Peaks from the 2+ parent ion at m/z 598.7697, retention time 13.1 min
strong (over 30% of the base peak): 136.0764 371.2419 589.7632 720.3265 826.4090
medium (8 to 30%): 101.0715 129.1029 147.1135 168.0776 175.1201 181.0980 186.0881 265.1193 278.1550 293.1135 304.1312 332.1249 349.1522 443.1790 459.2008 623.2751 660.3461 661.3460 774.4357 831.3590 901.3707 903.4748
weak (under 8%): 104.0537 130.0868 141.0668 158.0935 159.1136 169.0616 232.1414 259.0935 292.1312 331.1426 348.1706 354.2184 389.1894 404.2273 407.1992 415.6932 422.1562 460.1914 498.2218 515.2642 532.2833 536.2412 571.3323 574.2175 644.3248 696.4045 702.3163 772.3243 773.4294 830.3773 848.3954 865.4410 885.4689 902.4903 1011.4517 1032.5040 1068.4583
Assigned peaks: 101.0715 = a1 | 104.0537 = immonium M | 129.1029 = y1-H2O | 130.0868 = y1-NH3 | 136.0764 = immonium Y | 147.1135 = y1 | 158.0935 = a2 | 168.0776 = b2-H2O | 169.0616 = b2-NH3 | 186.0881 = b2 | 259.0935 = int(EE) | 278.1550 = y2 | 292.1312 = int(YQ) | 331.1426 = b3-H2O | 332.1249 = b3-NH3 | 349.1522 = b3 | 389.1894 = y3-H2O | 407.1992 = y3 | 415.6932 = y7-H2O^2+ | 443.1790 = int(PSEE) | 459.2008 = b4-H2O | 536.2412 = y4 | 574.2175 = int(PSEEM) | 589.7632 = precursor-H2O^2+ | 623.2751 = y5 | 702.3163 = y6-H2O | 720.3265 = y6 | 772.3243 = b7-H2O | 830.3773 = y7-H2O | 831.3590 = y7-NH3 | 901.3707 = b8-H2O | 1011.4517 = y8
Proposed peptides:
  QGYQPSEEMK - near certain
Formula: C50H77N13O19S
Monoisotopic mass: 1195.5179 Da
Share of listed intensity explained: 62%
Bonds covered: 8 of 9
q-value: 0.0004
From protein: Acetyl-CoA synthetase (SAMN02745219_02866, A0A1M6KFQ1)
Location: 566-575
Order not shown by the fragments: Q1-G2

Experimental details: Sample from Desulfofundulus sp. TPOSR. The sample: strain: TPOSR (DSM 110707); genome: GCF_011393055.1; material: cells; treatment: methanol (20 mM) as electron donor; time: mid-exponential phase. enzyme=trypsin. Acquired on Orbitrap Exploris 480 with HCD.